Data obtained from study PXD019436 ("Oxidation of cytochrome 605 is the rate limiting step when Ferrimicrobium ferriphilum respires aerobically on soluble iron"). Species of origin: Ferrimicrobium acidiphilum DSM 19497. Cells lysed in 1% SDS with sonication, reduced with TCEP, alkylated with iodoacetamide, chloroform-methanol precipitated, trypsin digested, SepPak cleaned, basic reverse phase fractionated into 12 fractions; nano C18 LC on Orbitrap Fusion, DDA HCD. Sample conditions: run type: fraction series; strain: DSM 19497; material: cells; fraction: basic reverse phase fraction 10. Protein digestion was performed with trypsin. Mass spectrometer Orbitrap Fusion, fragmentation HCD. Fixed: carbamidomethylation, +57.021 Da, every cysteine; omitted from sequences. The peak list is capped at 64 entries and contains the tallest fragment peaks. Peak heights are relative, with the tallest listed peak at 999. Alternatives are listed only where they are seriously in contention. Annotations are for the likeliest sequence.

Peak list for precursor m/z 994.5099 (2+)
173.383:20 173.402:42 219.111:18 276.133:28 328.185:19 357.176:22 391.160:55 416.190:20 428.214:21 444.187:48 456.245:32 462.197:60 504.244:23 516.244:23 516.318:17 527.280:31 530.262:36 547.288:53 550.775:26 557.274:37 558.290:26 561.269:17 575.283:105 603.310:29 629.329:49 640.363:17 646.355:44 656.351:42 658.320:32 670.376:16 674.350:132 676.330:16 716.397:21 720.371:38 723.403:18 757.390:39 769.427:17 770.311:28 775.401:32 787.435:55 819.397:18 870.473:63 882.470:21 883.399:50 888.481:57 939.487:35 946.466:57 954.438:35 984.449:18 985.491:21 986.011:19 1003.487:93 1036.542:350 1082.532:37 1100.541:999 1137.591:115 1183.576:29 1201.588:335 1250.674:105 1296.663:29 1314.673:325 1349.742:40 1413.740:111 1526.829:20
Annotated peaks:
516.318	y6
720.371	y8 +GM[+15.9949]
946.466	y10 +PE
1003.487	y11 +G
1100.541	y12 +P
550.775	y12(2+)
1201.588	y13 +T
1314.673	y14 +L
1413.740	y15 +V
1526.829	y16 +L
219.111	b2 +AF
276.133	b3 +G
462.197	b5 +AD
575.283	b6 +L
674.350	b7 +V
787.435	b8 +L
888.481	b9 +T
882.470	y10-CH4SO
939.487	y11-CH4SO
1036.542	y12-CH4SO
1082.532	y12-H2O
1137.591	y13-CH4SO
1183.576	y13-H2O
1250.674	y14-CH4SO
1296.663	y14-H2O
1349.742	y15-CH4SO
444.187	b5-H2O
557.274	b6-H2O
769.427	b8-H2O
870.473	b9-H2O
547.288	a6
646.355	a7
328.185	int. DLV
357.176	int. GADL
391.160	int. FGAD
Top candidate: AFGADLVLTPGPEGM[+15.9949]GGAIAK (near certain)
Molecular formula: C88H142N22O28S
Calculated monoisotopic mass: 1987.0085 Da
Error: -1.6 ppm
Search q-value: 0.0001
Source protein: Cysteine synthase (cysK1, A0A0D8FRU4)
Protein positions: 108-128
Stretches of unproven order: A1-F2, A4-D5, P12-E13, G14-M15, G16-K21